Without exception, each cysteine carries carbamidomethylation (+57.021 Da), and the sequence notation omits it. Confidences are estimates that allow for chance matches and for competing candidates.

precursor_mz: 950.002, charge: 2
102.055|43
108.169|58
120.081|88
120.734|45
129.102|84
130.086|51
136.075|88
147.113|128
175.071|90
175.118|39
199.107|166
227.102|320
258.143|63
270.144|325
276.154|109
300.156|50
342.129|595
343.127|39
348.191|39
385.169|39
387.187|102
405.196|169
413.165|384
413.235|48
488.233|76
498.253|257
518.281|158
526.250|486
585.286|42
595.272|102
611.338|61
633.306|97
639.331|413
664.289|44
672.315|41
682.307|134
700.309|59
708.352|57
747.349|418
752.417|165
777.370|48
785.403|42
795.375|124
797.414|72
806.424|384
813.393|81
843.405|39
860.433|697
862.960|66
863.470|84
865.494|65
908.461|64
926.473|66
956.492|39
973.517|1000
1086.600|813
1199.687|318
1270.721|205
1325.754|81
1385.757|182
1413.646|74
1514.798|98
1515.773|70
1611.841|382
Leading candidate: SSLPEDALIILNDIEEK
Conf.: 99%
PTMs: none
Molecular formula: C83H139N19O31
Share of listed intensity explained: 84%
Backbone bonds with an ion: 15 of 16
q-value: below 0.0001
Protein's organism: Marchantia polymorpha
Precursor neutral mass: 1897.989 Da
Annotation: 147.11 [y1], 276.15 [y2], 405.20 [y3], 518.28 [y4], 633.31 [y5], 747.35 [y6], 860.43 [y7], 973.52 [y8], 1086.60 [y9], 1199.69 [y10], 1270.72 [y11], 1385.76 [y12], 1514.80 [y13], 1611.84 [y14], 806.42 [y14 2+], 862.96 [y15 2+], 175.07 [b2], 700.31 [b7], 813.39 [b8], 926.47 [b9], 129.10 [y1-H2O], 130.09 [y1-NH3], 258.14 [y2-H2O], 387.19 [y3-H2O], 843.41 [y7-NH3], 956.49 [y8-NH3], 797.41 [y14-H2O 2+], 270.14 [b3-H2O], 682.31 [b7-H2O], 908.46 [b9-H2O], 672.32 [a7], 785.40 [a8], 199.11 [internal PE-CO], 227.10 [internal PE], 300.16 [internal DAL], 342.13 [internal PED], 413.17 [internal PEDA], 413.24 [internal DALI], 526.25 [internal PEDAL], 639.33 [internal PEDALI], 102.06 [imm. E]

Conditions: The sample originates from Marchantia polymorpha. Sample details: run type: fraction series; material: thallus with rhizoids; pooled conditions: Tak-1, Tak-2, Mpfer-1, Mpmri-1; extract: strong cation exchange fractionation; fraction: SCX fraction 8. Protease for the digest: trypsin. Instrument and fragmentation method: Q Exactive Plus, HCD.